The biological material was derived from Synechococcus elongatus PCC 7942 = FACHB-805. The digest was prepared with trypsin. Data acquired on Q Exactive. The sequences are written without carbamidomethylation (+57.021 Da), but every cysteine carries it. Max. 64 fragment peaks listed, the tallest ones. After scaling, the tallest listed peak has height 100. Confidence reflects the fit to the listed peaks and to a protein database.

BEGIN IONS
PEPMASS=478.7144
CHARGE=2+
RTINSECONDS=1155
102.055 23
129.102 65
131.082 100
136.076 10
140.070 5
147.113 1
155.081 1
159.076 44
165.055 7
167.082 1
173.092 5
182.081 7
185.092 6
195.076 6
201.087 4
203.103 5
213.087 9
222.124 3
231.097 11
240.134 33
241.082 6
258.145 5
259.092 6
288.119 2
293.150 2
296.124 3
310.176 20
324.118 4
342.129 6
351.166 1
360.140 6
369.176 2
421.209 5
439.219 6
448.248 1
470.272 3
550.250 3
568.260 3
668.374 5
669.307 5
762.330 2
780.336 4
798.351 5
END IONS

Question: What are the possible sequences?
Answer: SAETEEKY
Certainty: 0.99
Alternative assignments: -

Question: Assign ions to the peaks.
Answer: 182.081 -> y1, 310.176 -> y2, 439.219 -> y3, 568.260 -> y4, 669.307 -> y5, 798.351 -> y6, 159.076 -> b2, 288.119 -> b3, 293.150 -> y2-17, 421.209 -> y3-18, 550.250 -> y4-18, 780.336 -> y6-18, 131.082 -> a2, 173.092 -> AE-28 internal, 201.087 -> AE internal, 203.103 -> ET-28 internal, 213.087 -> ET-18 internal, 231.097 -> ET internal, 240.134 -> EK-18 internal, 241.082 -> EE-18 internal, 258.145 -> EK internal, 259.092 -> EE internal, 342.129 -> ETE-18 internal, 360.140 -> ETE internal, 102.055 -> Imm-E, 136.076 -> Imm-Y

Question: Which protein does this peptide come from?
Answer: Photosystem I reaction center subunit II (psaD, P23076, Synechococcus sp.), residues 22 to 29; it is shared, with other genes numbering 1.

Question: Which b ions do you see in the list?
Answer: b2 and b3.

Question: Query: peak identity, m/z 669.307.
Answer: The signal at m/z 669.307 is annotated y5: the last 5 residues (TEEKY), charge 1+.

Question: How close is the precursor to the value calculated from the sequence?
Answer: The calculated m/z equals 478.7140; accordingly, the error equals +0.8 ppm.